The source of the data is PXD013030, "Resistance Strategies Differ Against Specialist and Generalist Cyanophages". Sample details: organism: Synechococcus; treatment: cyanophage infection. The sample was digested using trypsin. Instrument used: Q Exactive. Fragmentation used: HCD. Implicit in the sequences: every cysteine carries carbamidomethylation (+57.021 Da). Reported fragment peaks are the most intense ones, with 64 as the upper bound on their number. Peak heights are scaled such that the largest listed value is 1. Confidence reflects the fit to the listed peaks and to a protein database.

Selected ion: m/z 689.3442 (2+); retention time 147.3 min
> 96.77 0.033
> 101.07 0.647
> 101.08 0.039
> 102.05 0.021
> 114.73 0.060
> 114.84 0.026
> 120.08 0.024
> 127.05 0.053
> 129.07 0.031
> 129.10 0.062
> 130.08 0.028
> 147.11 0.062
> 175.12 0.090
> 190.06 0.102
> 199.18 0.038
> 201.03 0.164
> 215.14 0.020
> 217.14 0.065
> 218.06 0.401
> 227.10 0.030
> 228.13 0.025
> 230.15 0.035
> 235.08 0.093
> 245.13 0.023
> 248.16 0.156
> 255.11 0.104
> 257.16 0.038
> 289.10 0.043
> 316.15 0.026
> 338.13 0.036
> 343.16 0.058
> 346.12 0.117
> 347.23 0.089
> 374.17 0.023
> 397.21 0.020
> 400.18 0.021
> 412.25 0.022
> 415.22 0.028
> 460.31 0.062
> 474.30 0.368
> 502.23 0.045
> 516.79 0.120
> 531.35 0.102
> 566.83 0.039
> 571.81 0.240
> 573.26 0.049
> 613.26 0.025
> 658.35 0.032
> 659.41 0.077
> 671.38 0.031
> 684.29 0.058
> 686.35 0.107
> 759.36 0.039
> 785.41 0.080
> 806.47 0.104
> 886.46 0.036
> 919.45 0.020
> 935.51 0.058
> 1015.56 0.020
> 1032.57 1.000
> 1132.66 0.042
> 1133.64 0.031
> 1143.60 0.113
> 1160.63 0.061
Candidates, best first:
* GCQPEFQALVTK (confidence 99%)
Molecular formula: C60H96N16O19S; Explained intensity: 66%; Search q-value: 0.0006; Measured neutral mass: 1376.674 Da; Stretches of unproven order: G1-C2, F6-Q7
Interpreted peaks:
* 101.07 = Q immonium
* 102.05 = E immonium
* 120.08 = F immonium
* 129.10 = y1-H2O
* 130.08 = y1-NH3
* 147.11 = y1
* 190.06 = a2
* 218.06 = b2
* 227.10 = int PE
* 230.15 = y2-H2O
* 248.16 = y2
* 289.10 = int CQ
* 346.12 = b3
* 347.23 = y3
* 374.17 = int PEF
* 412.25 = int QALV
* 460.31 = y4
* 502.23 = int QPEF
* 516.79 = y9++
* 531.35 = y5
* 571.81 = y10-H2O++
* 573.26 = int PEFQA
* 686.35 = int PEFQAL
* 806.47 = y7
* 935.51 = y8
* 1032.57 = y9
* 1143.60 = y10-NH3
* 1160.63 = y10